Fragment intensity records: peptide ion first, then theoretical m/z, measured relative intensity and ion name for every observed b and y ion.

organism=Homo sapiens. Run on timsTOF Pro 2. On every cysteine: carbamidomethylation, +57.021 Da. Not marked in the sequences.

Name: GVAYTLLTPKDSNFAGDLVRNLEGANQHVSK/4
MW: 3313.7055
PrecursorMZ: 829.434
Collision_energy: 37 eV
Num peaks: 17
228.13 56 b3
391.20 43 b4
420.72 62 y8++
492.25 38 b5
605.33 49 b6
718.41 41 b7
726.39 45 y13++
754.39 33 b14++
782.93 38 y14++
789.91 38 b15++
819.46 24 b8
840.43 42 y8
840.44 35 y15++
868.96 41 y16++
875.94 18 b17++
904.47 100 y17++
978.01 38 y18++

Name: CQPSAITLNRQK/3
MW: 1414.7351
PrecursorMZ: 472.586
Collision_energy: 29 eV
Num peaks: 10
289.10 59 b2
472.29 69 y8++
515.80 87 y9++
545.32 70 y4
564.33 100 y10++
658.40 48 y5
759.45 25 y6
872.53 51 y7
943.57 78 y8
1030.60 45 y9

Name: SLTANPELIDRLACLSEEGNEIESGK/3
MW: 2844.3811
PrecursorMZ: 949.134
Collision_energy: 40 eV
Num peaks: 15
373.21 77 b4
420.21 71 y4
487.25 67 b5
697.89 62 b13++
776.38 41 y7
826.43 64 b8
833.40 36 y8
942.48 84 b17++
953.94 61 y17++
1035.51 100 b19++
1054.54 81 b10
1178.52 46 y11
1180.08 34 y21++
1237.10 87 y22++
1272.62 86 y23++

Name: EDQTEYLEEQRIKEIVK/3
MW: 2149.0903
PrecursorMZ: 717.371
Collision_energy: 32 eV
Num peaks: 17
246.18 71 y2
373.14 75 b3
474.18 69 b4
507.33 59 y8++
571.85 98 y9++
636.37 44 y10++
692.91 68 y11++
774.44 48 y12++
838.96 76 y13++
879.37 36 b7
889.49 100 y14++
952.97 38 b15++
953.52 9 y15++
1002.50 44 b16++
1008.42 49 b8
1011.03 59 y16++
1137.46 26 b9

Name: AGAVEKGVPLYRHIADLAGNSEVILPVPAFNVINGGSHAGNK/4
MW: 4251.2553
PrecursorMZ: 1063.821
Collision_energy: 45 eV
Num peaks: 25
318.18 25 y3
526.27 36 y5
584.30 34 y12++
613.31 46 y6
670.33 73 y7
712.40 51 b8
727.35 11 y8
741.88 84 y15++
809.45 56 b9
839.94 47 y17++
841.39 40 y9
896.48 77 y18++
954.48 30 y10
1017.05 7 b20++
1060.57 64 b21++
1067.08 31 y21++
1167.61 48 y23++
1174.62 100 b23++
1231.64 31 y25++
1287.71 42 b25++
1288.18 46 y26++
1385.77 24 b27++
1482.74 40 y15
1600.37 5 b31++
1678.87 34 y17

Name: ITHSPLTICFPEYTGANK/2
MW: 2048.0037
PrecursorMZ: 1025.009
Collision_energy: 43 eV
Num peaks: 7
352.20 70 b3
389.21 64 y4
439.23 100 b4
863.50 48 b8
1026.49 94 y9
1170.60 96 b10
1610.79 21 y14

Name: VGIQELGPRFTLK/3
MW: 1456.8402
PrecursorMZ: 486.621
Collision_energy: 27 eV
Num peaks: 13
381.24 35 y6++
409.75 33 y7++
530.81 68 y9++
594.84 46 y10++
651.38 51 y11++
656.37 26 b12++
664.41 21 y5
679.89 100 y12++
761.47 28 y6
818.49 38 y7
931.57 40 y8
1060.61 24 y9
1188.67 24 y10

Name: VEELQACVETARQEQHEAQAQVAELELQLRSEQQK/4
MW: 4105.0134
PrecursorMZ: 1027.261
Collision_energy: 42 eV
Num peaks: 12
229.12 60 b2
358.16 65 b3
471.24 34 b4
599.30 5 b5
670.34 100 b6
686.38 51 y11++
775.41 39 y6
929.44 51 b8
1016.55 24 y8
1168.10 51 y20++
1368.14 61 b24++
1386.67 31 b12

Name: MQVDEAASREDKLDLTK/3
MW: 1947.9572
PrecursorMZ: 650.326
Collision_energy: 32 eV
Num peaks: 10
260.11 29 b2
359.17 29 b3
361.24 35 y3
673.87 69 y12++
717.45 48 y6
738.39 66 y13++
795.90 100 y14++
845.44 90 y15++
901.93 21 b16++
909.47 42 y16++